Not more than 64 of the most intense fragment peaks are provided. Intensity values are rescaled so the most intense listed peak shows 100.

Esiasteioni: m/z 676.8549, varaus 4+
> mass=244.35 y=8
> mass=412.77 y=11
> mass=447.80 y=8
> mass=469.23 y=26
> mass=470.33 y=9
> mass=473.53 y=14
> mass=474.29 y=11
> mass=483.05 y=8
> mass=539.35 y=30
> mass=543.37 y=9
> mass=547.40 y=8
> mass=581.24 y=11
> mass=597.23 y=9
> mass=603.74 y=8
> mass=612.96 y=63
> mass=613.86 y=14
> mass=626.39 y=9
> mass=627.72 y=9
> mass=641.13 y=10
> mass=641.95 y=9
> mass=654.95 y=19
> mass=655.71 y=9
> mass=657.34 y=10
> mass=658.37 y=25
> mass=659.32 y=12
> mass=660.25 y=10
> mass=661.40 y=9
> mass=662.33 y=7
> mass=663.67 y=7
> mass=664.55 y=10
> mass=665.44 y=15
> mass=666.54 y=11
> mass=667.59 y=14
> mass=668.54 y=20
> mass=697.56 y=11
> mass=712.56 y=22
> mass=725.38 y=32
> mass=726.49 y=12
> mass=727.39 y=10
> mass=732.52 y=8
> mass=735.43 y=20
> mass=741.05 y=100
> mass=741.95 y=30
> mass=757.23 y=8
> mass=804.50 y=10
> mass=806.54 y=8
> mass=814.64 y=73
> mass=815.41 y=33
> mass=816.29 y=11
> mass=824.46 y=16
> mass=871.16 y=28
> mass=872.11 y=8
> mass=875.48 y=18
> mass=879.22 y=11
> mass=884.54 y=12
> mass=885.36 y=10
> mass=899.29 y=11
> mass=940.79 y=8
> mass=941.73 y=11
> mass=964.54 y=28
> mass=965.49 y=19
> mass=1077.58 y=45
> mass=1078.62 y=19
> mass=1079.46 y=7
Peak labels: 244.35 y2 +PK; 469.23 y4 +PQ; 597.23 y5 +Q; 725.38 y7 +GA; 824.46 y8 +V; 412.77 y8^2+; 547.40 y11^2+ +GVI; 626.39 y13^2+ +AS; 654.95 y14^2+ +G; 712.56 y15^2+ +D; 741.05 y16^2+ +G; 814.64 y17^2+ +F; 871.16 y18^2+ +L; 735.43 b6; 964.54 b9 +GTA; 1077.58 b10 +L; 612.96 b11^2+ +F; 884.54 b18^2+; 806.54 b16^2+ or y8-H2O; 875.48 b8-H2O or b18-H2O^2+; 470.33 y4 iso1; 726.49 y7 iso1; 965.49 b9 iso1; 1078.62 b10 iso1
Proposed peptide: FPYDLVGTALFGDGASGVIVGAQPQPK (0.99)
Monoisotopic mass: 2703.3908 Da | Intensity explained: 56% | Bonds covered: 14 of 26 | Order not shown by the fragments: F1-V6, G7-A9, A15-S16, G17-V18, G21-A22, P24-Q25, P26-K27

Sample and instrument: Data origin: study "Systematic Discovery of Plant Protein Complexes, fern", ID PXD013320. Sample from Ceratopteris richardii. Proteolytic enzyme: trypsin. Instrument | Orbitrap Fusion. Fragment masses are of low resolution, good to about 0.5 m/z.